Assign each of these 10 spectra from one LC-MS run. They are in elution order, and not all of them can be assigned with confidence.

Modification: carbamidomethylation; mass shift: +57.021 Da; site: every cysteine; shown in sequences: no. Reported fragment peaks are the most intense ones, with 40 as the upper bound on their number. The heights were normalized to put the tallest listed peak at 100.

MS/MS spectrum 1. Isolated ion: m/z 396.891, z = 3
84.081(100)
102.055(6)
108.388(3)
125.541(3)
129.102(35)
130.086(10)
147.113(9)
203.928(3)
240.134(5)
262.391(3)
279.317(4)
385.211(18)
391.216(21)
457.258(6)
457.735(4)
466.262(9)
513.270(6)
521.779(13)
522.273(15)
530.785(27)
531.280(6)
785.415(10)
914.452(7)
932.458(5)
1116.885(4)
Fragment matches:
m/z 84.081: immonium K-NH3
m/z 102.055: immonium E
m/z 129.102: b2++
m/z 130.086: y1-NH3+
m/z 147.113: y1+
m/z 391.216: prec-NH3+++
m/z 457.735: y9-H2O++
m/z 513.270: b10-NH3++
m/z 521.779: b10++
m/z 522.273: y10-NH3++
m/z 530.785: y10++
m/z 914.452: y9-H2O+
m/z 932.458: y9+
Rank 1: KKADGTEVNVK, medium

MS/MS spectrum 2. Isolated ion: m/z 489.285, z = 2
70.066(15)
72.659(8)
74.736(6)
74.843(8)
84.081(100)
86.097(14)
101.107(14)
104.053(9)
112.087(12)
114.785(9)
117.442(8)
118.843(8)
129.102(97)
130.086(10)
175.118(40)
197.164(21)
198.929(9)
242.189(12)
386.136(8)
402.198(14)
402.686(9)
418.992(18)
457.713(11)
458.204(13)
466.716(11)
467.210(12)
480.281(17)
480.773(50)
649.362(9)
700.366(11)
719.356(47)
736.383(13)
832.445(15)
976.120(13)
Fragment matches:
m/z 84.081: immonium K-NH3
m/z 86.097: immonium L/I
m/z 101.107: a1+
m/z 112.087: immonium R-NH3
m/z 175.118: y1+
m/z 242.189: b2+
m/z 480.281: prec-H2O++
m/z 480.773: prec-NH3++
m/z 649.362: y5+
m/z 719.356: y6-NH3+
m/z 736.383: y6+
m/z 832.445: y7-NH3+
Rank 1: KLSGNRFR, medium

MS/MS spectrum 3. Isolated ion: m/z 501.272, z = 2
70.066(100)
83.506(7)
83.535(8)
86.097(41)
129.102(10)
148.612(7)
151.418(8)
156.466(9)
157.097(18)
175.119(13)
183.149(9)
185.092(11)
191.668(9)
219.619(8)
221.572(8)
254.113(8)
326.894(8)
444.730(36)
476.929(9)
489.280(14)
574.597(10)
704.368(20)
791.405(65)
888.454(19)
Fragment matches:
m/z 70.066: immonium P
m/z 86.097: immonium L/I
m/z 157.097: internal PS-CO
m/z 175.119: y1+
m/z 183.149: a2+
m/z 185.092: internal PS
m/z 444.730: y8++
m/z 489.280: y4+
m/z 704.368: y6+
m/z 791.405: y7+
m/z 888.454: y8+
Rank 1: LPSSQNVTR, fairly high
PTMs: none
Chemical formula: C41H72N14O15
Bond coverage: 5 of 8
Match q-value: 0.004
Order not fixed by the main ion series: S4-Q5, N6-T8

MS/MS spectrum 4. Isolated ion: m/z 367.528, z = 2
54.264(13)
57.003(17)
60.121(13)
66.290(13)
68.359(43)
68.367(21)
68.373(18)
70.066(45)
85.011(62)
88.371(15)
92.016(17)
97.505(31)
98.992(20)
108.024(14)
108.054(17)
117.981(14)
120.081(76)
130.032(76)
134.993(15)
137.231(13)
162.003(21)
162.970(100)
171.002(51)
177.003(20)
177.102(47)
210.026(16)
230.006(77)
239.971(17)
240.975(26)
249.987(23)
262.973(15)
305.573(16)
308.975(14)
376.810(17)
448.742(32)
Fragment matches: no ion series assigned
Rank 1: no confident match

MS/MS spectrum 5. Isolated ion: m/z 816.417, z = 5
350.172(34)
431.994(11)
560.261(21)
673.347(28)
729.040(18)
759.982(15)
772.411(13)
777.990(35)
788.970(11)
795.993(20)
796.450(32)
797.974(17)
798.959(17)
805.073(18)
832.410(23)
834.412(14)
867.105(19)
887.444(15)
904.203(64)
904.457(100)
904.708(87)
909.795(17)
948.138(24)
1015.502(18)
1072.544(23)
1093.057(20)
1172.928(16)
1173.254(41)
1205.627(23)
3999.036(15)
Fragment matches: no ion series assigned
Rank 1: unknown

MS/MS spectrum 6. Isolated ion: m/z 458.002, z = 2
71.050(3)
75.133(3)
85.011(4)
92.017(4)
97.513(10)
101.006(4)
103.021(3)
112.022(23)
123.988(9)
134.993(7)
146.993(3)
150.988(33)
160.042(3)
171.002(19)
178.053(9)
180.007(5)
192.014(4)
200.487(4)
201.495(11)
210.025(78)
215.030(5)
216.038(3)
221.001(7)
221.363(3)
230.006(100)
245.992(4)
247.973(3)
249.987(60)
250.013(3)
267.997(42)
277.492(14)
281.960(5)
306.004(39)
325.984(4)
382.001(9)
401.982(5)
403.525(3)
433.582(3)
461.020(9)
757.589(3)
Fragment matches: no ion series assigned
Rank 1: unassigned

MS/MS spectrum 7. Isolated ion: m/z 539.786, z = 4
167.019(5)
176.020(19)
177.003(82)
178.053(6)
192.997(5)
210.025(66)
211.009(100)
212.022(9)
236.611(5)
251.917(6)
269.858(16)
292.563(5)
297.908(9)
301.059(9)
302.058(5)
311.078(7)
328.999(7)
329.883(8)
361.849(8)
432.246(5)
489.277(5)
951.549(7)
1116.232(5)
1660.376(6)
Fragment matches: no ion series assigned
Rank 1: no peptide assigned

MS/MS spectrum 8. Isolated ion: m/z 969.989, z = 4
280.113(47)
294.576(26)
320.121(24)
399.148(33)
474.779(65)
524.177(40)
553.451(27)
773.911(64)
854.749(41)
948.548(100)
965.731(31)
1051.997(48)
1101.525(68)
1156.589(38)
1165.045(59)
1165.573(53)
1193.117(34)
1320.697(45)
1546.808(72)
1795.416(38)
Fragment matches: no ion series assigned
Rank 1: no peptide assigned

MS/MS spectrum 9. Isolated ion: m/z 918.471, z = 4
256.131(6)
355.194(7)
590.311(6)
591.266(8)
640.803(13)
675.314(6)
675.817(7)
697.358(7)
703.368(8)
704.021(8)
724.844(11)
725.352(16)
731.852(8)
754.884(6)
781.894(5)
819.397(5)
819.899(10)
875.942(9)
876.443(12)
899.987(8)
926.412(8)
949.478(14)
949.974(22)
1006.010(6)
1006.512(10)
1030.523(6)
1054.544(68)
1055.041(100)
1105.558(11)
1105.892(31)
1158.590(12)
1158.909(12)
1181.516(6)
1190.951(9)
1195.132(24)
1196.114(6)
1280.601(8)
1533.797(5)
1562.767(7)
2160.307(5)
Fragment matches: no ion series assigned
Rank 1: not identified

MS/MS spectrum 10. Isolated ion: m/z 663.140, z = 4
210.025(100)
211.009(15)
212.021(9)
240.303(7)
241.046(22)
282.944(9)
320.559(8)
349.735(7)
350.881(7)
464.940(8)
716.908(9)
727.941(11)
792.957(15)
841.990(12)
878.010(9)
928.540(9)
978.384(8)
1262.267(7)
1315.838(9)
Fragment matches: no ion series assigned
Rank 1: unassigned

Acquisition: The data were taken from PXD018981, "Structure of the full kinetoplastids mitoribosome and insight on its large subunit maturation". The study's record names Leishmania tarentolae and Trypanosoma cruzi cruzi. Cryo-EM study of mitoribosomes purified from the kinetoplastid parasites Leishmania tarentolae and Trypanosoma cruzi. Proteomics of the purified mitoribosome samples identifies their protein composition. The two species are analysed separately, without a treatment comparison. Digested with trypsin. Acquisition was done on Q Exactive.